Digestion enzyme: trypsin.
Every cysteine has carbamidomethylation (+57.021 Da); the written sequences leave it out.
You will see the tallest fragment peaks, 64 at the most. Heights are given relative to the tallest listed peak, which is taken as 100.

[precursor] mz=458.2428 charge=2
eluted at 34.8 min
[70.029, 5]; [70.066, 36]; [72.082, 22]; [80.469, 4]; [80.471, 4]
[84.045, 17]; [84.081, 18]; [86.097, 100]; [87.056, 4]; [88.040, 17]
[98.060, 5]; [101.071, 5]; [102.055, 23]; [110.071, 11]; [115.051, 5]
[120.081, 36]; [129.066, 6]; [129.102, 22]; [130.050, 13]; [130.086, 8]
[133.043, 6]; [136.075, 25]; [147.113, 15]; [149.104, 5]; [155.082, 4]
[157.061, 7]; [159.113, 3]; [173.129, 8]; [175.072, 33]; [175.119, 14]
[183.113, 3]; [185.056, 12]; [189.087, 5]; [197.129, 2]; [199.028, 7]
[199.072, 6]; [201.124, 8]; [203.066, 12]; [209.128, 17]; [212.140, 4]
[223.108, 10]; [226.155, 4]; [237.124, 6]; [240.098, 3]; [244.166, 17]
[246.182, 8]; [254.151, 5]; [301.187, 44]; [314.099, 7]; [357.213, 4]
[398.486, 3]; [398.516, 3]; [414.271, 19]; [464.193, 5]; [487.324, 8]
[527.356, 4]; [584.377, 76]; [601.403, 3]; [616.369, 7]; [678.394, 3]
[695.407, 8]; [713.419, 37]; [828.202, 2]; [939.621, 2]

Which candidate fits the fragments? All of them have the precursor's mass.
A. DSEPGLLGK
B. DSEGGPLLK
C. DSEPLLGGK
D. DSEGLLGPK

DSEGLLGPK, listed as D. A count of matched b and y ions gives 7 for A, 6 for B, 7 for C and 9 for D.

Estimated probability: 99%
Peak assignments: 86.097 -> imm. L/I, 584.377 -> y6, 301.187 -> y3, 713.419 -> y7, 70.066 -> imm. P, 175.072 -> a2, 102.055 -> imm. E, 129.102 -> y1-H2O, 414.271 -> y4, 84.081 -> imm. K-NH3, 84.045 -> imm. E-H2O, 88.040 -> a1, 244.166 -> y2, 147.113 -> y1, 185.056 -> b2-H2O, 203.066 -> b2, 695.407 -> y7-H2O, 130.086 -> y1-NH3, 314.099 -> b3-H2O, 527.356 -> y5, 155.082 -> internal GP, 357.213 -> y7(2+), 226.155 -> y2-H2O